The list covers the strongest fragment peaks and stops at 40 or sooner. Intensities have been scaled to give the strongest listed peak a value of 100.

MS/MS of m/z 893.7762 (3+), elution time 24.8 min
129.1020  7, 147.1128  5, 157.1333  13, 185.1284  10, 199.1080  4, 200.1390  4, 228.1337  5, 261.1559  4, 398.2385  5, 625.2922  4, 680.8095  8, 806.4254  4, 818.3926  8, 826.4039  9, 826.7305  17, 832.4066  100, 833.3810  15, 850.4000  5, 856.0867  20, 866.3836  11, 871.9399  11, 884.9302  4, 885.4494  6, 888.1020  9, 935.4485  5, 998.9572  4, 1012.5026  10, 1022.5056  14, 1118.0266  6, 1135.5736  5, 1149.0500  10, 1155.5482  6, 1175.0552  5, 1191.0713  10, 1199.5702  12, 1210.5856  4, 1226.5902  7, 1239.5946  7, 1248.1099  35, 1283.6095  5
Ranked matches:
1) IAPTGTDVRFDENQISEGRNFANK (fairly confident)
Modifications: none; Chemical formula: C114H179N35O40; Precursor mass error: +0.7 ppm; Explained intensity: 65%; Bond coverage: 10 of 23; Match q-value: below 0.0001; Observed mass: 2678.307 Da
Ions assigned: y1 (147.1128), y2 (261.1559), y7 (806.4254), y9 (1022.5056), y10 (1135.5736), y17(2+) (1012.5026), y20(2+) (1149.0500), y21(2+) (1199.5702), y22(2+) (1248.1099), y22(3+) (832.4066), y23(2+) (1283.6095), y23(3+) (856.0867), b2 (185.1284), y1-18 (129.1020), y21-17(2+) (1191.0713), y22-17(2+) (1239.5946), a2 (157.1333), precursor-17(3+) (888.1020)

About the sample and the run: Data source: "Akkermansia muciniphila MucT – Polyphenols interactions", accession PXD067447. Species: Akkermansia muciniphila ATCC BAA-835. Sample details: strain: MucT (ATCC BAA-835); material: cells; medium: basal medium; treatment: vehicle control; time: 21 h. The protease here was trypsin. MS/MS on Orbitrap Exploris 480, fragmentation by HCD.